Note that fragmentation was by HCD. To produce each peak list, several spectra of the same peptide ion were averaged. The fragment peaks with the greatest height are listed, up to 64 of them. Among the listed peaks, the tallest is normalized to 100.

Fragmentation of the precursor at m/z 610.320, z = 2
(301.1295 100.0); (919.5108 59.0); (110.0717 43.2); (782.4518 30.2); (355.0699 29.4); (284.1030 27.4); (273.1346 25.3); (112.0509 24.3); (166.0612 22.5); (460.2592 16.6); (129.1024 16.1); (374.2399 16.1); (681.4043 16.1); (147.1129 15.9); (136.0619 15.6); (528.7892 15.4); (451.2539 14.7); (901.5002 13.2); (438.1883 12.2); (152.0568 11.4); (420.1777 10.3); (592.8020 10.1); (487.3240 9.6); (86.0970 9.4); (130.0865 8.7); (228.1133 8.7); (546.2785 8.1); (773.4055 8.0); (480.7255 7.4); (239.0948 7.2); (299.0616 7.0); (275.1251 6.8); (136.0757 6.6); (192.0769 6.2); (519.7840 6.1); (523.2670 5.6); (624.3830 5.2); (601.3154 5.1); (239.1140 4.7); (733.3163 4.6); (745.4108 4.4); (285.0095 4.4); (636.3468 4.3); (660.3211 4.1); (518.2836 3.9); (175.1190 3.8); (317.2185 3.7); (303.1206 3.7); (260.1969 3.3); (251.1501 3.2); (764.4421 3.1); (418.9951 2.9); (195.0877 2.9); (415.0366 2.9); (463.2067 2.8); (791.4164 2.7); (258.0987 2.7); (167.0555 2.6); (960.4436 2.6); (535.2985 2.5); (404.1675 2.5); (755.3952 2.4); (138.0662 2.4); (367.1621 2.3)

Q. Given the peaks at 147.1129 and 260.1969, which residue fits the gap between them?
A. Taking the difference yields 113.0840, in agreement with leucine or isoleucine (L/I), residue mass 113.0841.

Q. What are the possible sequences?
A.
1) YHHTGHIGGIK (high)

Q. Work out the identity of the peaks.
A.
| m/z | ion |
|---|---|
| 86.0970 | Imm-L/I |
| 110.0717 | Imm-H |
| 129.1024 | y1-H2O |
| 130.0865 | y1-NH3 |
| 136.0757 | Imm-Y |
| 147.1129 | y1 |
| 195.0877 | int. GH |
| 239.1140 | int. HT |
| 251.1501 | int. HI |
| 260.1969 | y2 |
| 273.1346 | a2 |
| 275.1251 | int. HH |
| 301.1295 | b2 |
| 317.2185 | y3 |
| 367.1621 | b6^2 |
| 374.2399 | y4 |
| 420.1777 | b3-H2O |
| 438.1883 | b3 |
| 451.2539 | y9-H2O^2 |
| 460.2592 | y9^2 |
| 480.7255 | b9^2 |
| 487.3240 | y5 |
| 519.7840 | y10-H2O^2 |
| 528.7892 | y10^2 |
| 601.3154 | p-H2O^2 |
| 624.3830 | y6 |
| 681.4043 | y7 |
| 733.3163 | b6 |
| 764.4421 | y8-H2O |
| 782.4518 | y8 |
| 901.5002 | y9-H2O |
| 919.5108 | y9 |
| 960.4436 | b9 |

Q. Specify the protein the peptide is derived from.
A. Large ribosomal subunit protein uL13 (rplM, P0AA10), residues 75 to 85.

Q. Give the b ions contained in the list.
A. b2, b3, b6 and b9.